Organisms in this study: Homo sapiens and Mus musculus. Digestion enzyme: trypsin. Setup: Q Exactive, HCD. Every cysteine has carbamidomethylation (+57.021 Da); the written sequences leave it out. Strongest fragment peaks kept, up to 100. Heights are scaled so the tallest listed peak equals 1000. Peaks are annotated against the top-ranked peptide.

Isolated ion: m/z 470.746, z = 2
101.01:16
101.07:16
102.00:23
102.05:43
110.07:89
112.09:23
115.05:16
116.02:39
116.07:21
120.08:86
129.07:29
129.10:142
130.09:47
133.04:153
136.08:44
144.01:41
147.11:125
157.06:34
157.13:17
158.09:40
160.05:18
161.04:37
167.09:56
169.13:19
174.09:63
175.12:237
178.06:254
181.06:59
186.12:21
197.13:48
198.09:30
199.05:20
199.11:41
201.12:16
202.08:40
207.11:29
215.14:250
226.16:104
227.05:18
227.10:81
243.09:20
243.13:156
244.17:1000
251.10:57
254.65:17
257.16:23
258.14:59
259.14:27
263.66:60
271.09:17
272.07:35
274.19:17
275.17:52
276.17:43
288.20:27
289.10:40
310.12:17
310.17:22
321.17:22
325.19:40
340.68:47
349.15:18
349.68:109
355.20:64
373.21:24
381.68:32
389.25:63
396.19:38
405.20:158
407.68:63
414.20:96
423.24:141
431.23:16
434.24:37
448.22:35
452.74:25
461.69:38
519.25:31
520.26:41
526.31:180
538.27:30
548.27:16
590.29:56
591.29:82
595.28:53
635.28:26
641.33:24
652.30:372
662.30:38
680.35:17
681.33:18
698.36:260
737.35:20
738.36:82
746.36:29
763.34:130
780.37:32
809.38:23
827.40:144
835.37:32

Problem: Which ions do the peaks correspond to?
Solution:
175.12  y1
288.20  y2
389.25  y3
526.31  y4
263.66  y4 2+
641.33  y5
321.17  y5 2+
698.36  y6
349.68  y6 2+
827.40  y7
414.20  y7 2+
243.13  b2
158.09  y1-NH3
254.65  y4-H2O 2+
680.35  y6-H2O
681.33  y6-NH3
340.68  y6-H2O 2+
809.38  y7-H2O
405.20  y7-H2O 2+
635.28  b6-H2O
215.14  a2
310.12  int(GDH)
102.05  imm(E)
110.07  imm(H)
112.09  imm(R-NH3)

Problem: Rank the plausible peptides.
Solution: LEGDHTIR
Confidence: high, 99%
Could also be: none in contention

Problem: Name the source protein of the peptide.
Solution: TP53-binding protein 1 (TP53BP1, Q12888, Homo sapiens), residues 1077 to 1084.

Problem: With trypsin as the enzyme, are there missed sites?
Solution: No site was missed.